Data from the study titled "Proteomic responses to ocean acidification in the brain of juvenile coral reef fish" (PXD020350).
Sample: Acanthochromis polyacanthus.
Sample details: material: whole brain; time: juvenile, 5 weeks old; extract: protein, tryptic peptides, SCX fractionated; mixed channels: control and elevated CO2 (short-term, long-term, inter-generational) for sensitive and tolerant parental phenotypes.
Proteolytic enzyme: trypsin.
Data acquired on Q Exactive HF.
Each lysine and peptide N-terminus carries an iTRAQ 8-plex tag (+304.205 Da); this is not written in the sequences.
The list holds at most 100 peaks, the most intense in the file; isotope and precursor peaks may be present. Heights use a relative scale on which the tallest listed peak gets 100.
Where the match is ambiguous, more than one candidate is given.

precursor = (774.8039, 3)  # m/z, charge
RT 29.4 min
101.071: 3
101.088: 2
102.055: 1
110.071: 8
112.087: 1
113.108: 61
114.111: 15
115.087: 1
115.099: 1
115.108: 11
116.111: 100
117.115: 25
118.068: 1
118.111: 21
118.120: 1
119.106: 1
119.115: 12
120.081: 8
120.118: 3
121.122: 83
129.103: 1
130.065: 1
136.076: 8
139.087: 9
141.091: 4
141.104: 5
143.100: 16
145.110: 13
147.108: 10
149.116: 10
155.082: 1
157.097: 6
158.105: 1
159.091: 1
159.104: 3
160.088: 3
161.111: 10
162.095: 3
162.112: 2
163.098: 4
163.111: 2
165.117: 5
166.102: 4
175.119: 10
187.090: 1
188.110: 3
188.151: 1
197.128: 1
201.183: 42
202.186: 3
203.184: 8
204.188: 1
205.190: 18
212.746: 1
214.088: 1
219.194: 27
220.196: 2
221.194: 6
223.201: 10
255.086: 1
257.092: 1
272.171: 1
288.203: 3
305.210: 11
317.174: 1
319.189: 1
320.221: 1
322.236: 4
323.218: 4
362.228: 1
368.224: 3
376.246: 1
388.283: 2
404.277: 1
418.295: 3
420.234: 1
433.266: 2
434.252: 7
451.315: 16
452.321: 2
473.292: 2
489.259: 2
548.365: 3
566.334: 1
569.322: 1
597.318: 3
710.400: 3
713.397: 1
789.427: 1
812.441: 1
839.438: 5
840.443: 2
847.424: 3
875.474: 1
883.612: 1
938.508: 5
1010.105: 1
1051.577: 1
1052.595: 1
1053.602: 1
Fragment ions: y1 +K 451.315; y2 +K 883.612; b1 +E 434.252; b2 +Y 597.318; b3 +I 710.400; b4 +E 839.438; b5 +V 938.508; a2 569.322; immonium E 102.055; immonium Y 136.076; intact tag 305.210; tag reporter 113.108; tag reporter 114.111; tag reporter 115.108; tag reporter 116.111; tag reporter 117.115; tag reporter 118.111; tag reporter 118.120; tag reporter 119.106; tag reporter 119.115; tag reporter 120.118; tag reporter 121.122; y1 iso1 452.321; b4 iso1 840.443
Suggested sequence: EYIEVITSSIKK (highly likely)
PTMs: only the fixed ones; Intensity explained: 55%; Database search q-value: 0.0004; Protein match: BRICK1 subunit of SCAR/WAVE actin nucleating complex (A0A3Q1F9Z7); Residues: 20-31; Order not shown by the fragments: I6-I10